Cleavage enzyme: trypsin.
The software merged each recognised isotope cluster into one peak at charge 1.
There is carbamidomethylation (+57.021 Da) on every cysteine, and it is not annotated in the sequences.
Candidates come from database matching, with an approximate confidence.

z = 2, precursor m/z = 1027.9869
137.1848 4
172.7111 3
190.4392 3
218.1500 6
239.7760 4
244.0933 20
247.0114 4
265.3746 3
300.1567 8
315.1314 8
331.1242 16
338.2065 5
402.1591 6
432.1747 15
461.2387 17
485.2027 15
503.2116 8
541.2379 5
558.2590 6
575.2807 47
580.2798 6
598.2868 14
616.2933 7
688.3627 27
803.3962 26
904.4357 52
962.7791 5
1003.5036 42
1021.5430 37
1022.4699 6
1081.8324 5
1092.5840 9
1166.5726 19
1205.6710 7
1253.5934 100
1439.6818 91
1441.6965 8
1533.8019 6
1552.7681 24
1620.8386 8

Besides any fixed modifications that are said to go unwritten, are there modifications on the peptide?
The answer is no.

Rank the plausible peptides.
1. TSQDALWSYVTDINNEAK	0.99

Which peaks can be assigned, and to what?
218.1500 = y2, 461.2387 = y4, 575.2807 = y5, 688.3627 = y6, 803.3962 = y7, 904.4357 = y8, 1003.5036 = y9, 1166.5726 = y10, 1253.5934 = y11, 1439.6818 = y12, 1552.7681 = y13, 432.1747 = b4, 503.2116 = b5, 616.2933 = b6, 558.2590 = y5-NH3, 485.2027 = b5-H2O, 598.2868 = b6-H2O, 244.0933 = int(QD), 300.1567 = int(DAL), 315.1314 = int(QDA), 331.1242 = int(SQD)

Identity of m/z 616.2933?
Peak m/z 616.2933 -> b6: the first 6 residues (TSQDAL), charge 1+.